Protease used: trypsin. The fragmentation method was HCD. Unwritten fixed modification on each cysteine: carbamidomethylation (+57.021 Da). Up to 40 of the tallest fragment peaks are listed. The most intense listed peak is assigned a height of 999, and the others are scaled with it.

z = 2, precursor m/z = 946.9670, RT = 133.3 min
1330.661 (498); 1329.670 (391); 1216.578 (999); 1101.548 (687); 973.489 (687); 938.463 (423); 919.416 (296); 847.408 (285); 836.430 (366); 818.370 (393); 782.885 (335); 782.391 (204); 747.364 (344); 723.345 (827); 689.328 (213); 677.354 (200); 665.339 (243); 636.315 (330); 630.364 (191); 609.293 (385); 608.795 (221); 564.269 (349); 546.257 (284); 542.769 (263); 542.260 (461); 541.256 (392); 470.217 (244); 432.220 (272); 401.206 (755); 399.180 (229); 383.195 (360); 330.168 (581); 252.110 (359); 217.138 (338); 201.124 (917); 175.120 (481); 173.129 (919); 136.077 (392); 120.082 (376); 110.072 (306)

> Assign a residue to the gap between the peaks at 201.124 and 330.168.
The residue mass of glutamate (E) is 129.043, which matches the gap of 129.044.

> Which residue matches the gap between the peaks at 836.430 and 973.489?
The gap amounts to 137.059; the matching residue is histidine (H) at residue mass 137.059.

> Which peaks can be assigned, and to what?
175.120 (y1), 432.220 (y4), 636.315 (y6), 723.345 (y7), 836.430 (y8), 973.489 (y9), 1101.548 (y10), 1216.578 (y11), 608.795 (y11²⁺), 1329.670 (y12), 665.339 (y12²⁺), 782.391 (y14²⁺), 201.124 (b2), 330.168 (b3), 401.206 (b4), 564.269 (b5), 677.354 (b6), 542.769 (y10-NH3²⁺), 383.195 (b4-H2O), 546.257 (b5-H2O), 173.129 (a2), 110.072 (Imm-H), 120.082 (Imm-F), 136.077 (Imm-Y)

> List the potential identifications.
SLEAYLN(deam)QHLSGFGAER [confident]

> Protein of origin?
Acyl-CoA dehydrogenase family member 11 (ACAD11, Q709F0), residues 24 to 40.

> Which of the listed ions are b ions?
b2, b3, b4, b5 and b6.

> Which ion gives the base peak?
At m/z 1216.578 the ion is y11, which denotes the last 11 residues (NQHLSGFGAER), charge 1+.